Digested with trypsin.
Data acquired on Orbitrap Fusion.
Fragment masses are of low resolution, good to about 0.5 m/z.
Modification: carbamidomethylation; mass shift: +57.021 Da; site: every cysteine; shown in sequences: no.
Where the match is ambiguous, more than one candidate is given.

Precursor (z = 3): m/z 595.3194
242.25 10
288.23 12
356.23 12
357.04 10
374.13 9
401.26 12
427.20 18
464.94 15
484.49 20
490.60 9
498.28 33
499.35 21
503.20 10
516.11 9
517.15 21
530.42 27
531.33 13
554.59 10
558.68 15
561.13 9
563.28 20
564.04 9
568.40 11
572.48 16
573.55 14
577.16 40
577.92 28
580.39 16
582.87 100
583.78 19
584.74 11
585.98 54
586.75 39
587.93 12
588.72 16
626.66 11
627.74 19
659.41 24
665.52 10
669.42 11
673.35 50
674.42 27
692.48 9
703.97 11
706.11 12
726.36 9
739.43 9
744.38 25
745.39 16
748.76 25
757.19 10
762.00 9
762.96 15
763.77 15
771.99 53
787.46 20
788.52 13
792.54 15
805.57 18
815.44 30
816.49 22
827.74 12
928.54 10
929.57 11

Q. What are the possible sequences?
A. IKPETVAEEQEELIR
Reliability: secure, 99%

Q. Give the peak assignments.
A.
242.25 b2
288.23 y2
401.26 y3
530.42 y4
563.28 b10²⁺
659.41 y5
692.48 b12²⁺
739.43 b7
771.99 y13²⁺
787.46 y6
805.57 b14²⁺

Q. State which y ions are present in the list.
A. y2, y3, y4, y5, y6 and y13.

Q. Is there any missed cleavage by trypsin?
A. There are none.